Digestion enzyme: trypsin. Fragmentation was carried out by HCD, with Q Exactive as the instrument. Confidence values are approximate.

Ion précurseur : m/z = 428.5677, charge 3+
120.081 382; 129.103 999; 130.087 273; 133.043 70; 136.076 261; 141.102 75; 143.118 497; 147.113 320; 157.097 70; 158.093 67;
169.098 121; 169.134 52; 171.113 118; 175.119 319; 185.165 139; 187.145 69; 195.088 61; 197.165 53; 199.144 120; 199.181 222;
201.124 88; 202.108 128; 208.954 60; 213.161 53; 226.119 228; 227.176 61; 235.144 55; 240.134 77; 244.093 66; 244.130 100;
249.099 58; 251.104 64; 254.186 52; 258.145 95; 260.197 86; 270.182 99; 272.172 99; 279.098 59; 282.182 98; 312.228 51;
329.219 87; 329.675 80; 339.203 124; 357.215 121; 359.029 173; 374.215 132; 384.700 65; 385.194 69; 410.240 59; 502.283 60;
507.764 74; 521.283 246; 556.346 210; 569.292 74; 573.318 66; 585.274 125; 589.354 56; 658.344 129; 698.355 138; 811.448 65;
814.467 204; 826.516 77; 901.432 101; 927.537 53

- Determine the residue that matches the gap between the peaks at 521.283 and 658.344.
  The gap is 137.061, which matches histidine (H), residue mass 137.059.

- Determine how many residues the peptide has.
  11 residues long.

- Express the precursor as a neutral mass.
  Taking the proton mass 1.00728 off the m/z and then multiplying by 3 gives 1282.681 Da.

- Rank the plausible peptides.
  GVIIDQHFAQR
ID confidence: 99%
Other possibilities: -

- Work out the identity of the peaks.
  120.081 imm F | 129.103 a2 | 157.097 b2 | 158.093 y1-NH3 | 175.119 y1 | 270.182 b3 | 329.675 y5++ | 374.215 y3 | 385.194 y6-NH3++ | 507.764 y8++ | 521.283 y4 | 658.344 y5 | 901.432 y7

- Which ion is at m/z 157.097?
  m/z 157.097 is b2: the first 2 residues (GV), charge 1+.

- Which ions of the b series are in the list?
  b2 and b3.

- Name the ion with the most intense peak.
  That's a2 at m/z 129.103, in other words the first 2 residues (GV), charge 1+, minus CO.

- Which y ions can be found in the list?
  y1, y3, y4, y5, y7 and y8.